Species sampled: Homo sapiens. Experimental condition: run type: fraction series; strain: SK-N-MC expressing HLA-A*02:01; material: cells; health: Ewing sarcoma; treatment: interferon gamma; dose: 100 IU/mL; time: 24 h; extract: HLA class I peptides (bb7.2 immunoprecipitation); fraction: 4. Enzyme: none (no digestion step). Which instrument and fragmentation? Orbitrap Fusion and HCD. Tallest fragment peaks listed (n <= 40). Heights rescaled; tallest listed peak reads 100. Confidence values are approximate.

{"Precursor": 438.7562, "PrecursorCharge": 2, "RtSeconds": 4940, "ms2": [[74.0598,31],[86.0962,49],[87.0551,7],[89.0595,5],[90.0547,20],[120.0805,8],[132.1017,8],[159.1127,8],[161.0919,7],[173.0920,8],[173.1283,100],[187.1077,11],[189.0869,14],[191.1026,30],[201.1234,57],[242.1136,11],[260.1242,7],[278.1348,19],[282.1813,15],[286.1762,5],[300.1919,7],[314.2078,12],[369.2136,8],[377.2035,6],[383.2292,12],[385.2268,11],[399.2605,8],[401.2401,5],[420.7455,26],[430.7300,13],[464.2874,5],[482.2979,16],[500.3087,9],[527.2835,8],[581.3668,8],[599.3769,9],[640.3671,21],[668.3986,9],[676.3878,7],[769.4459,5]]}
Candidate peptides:
#1 SLLSVVSTA (99%)
Mods: none | Formula: C38H69N9O14 | Calculated mass: 875.4964 Da | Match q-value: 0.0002 | Protein match: Beta-citrylglutamate synthase B (RIMKLB, Q9ULI2) | Residues: 317-325 | Species: Homo sapiens | Neutral mass: 875.498 Da | Order taken from the database: S1-L2
Interpreted peaks: 74.06 (immonium T); 86.10 (immonium L/I); 90.05 (y1); 159.11 (int(SV-CO)); 161.09 (int(ST-CO)); 173.09 (y2-H2O); 173.13 (a2); 187.11 (int(SV)); 189.09 (int(ST)); 191.10 (y2); 201.12 (b2); 260.12 (y3-H2O); 278.13 (y3); 282.18 (int(LSV-H2O)); 286.18 (int(SVV)); 300.19 (int(LSV)); 314.21 (b3); 377.20 (y4); 383.23 (b4-H2O); 399.26 (int(LSVV)); 401.24 (b4); 482.30 (b5-H2O); 500.31 (b5); 581.37 (b6-H2O); 599.38 (b6); 668.40 (b7-H2O); 676.39 (y7); 769.45 (b8-H2O)